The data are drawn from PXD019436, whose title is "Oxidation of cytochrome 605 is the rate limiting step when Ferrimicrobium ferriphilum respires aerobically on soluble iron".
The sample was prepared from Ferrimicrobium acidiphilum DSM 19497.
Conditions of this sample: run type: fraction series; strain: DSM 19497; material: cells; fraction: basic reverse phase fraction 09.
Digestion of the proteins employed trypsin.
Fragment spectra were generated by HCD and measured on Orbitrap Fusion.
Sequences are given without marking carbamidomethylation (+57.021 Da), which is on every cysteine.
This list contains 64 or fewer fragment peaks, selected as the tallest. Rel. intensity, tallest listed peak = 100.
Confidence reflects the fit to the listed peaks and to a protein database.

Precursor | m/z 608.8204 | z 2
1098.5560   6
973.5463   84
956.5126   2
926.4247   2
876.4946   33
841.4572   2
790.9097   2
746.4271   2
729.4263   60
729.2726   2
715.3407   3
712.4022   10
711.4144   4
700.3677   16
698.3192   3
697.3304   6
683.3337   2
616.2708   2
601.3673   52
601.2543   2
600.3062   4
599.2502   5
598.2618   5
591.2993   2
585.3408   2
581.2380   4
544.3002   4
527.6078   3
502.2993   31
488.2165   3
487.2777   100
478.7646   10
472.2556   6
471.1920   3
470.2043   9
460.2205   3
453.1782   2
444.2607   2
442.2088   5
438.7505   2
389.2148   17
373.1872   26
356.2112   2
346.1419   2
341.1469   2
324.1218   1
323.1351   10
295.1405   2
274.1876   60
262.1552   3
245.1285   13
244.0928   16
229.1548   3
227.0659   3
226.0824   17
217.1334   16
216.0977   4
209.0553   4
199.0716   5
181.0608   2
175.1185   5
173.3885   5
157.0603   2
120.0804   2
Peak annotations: imm(F) = 120.0804, y1 = 175.1185, a2 = 216.0977, PF-CO internal = 217.1334, b2-H2O = 226.0824, b2-NH3 = 227.0659, b2 = 244.0928, PF internal = 245.1285, y2 = 274.1876, b3-H2O = 323.1351, b3-NH3 = 324.1218, b3 = 341.1469, y6-H2O++ = 356.2112, PFQ internal = 373.1872, y3 = 389.2148, y7++ = 438.7505, a4 = 460.2205, b4-H2O = 470.2043, b4-NH3 = 471.1920, PFQV internal = 472.2556, y8-NH3++ = 478.7646, y8++ = 487.2777, b4 = 488.2165, y4 = 502.2993, y9++ = 544.3002, PFQVI internal = 585.3408, b5-H2O = 598.2618, b5-NH3 = 599.2502, p-NH3++ = 600.3062, y5 = 601.3673, b5 = 616.2708, b6-H2O = 697.3304, b6-NH3 = 698.3192, PFQVID internal = 700.3677, y6-H2O = 711.4144, y6-NH3 = 712.4022, b6 = 715.3407, y6 = 729.4263, y7 = 876.4946, b8-NH3 = 926.4247, y8-NH3 = 956.5126, y8 = 973.5463
Likeliest peptide: ENPFQVIDVR 99%
PTMs: none
Elemental formula: C54H85N15O17
Calculated mass: 1215.6248 Da
Intensity explained: 91%
Bond coverage: 9 of 9
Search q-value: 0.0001
Protein's organism: Ferrimicrobium acidiphilum
Precursor neutral mass: 1215.626 Da
Order not shown by the fragments: none